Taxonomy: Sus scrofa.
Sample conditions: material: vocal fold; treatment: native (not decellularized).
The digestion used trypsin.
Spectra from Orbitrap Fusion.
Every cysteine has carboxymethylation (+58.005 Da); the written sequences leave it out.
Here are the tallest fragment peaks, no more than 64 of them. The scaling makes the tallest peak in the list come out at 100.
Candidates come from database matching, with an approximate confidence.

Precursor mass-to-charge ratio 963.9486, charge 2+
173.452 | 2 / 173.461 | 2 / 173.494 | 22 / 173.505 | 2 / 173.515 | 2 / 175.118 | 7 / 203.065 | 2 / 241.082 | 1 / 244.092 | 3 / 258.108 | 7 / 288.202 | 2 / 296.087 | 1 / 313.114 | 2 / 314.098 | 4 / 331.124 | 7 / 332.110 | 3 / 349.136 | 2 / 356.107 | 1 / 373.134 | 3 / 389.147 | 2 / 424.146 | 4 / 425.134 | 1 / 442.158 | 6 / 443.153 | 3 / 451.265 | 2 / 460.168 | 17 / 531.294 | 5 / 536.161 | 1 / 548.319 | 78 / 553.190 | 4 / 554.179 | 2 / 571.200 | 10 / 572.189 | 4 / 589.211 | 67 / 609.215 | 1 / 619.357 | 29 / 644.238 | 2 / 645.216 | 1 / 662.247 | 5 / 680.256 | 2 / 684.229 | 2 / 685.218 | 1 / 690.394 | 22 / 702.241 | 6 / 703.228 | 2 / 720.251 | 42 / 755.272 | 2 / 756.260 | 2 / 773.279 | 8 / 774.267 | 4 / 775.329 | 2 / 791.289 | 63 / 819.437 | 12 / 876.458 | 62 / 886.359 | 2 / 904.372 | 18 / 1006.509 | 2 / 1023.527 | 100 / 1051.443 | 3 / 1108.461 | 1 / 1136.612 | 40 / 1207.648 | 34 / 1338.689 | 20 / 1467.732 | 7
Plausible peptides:
  (ac)-SSDQEMAIFGEAAPYLR (very high, 99%)
Mods: acetylation on the N-terminus
Elemental formula: C84H127N21O29S
Explained intensity: 91%
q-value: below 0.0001
Peak assignments: 175.118: y1; 288.202: y2; 451.265: y3; 548.319: y4; 619.357: y5; 690.394: y6; 819.437: y7; 876.458: y8; 1023.527: y9; 1136.612: y10; 1207.648: y11; 1338.689: y12; 1467.732: y13; 332.110: b3; 460.168: b4; 589.211: b5; 720.251: b6; 791.289: b7; 904.372: b8; 1051.443: b9; 1108.461: b10; 531.294: y4-NH3; 1006.509: y9-NH3; 314.098: b3-H2O; 442.158: b4-H2O; 571.200: b5-H2O; 572.189: b5-NH3; 702.241: b6-H2O; 703.228: b6-NH3; 773.279: b7-H2O; 774.267: b7-NH3; 886.359: b8-H2O; 203.065: int. SD; 244.092: int. DQ; 258.108: int. QE; 313.114: int. SDQ-H2O; 331.124: int. SDQ; 373.134: int. DQE; 389.147: int. QEM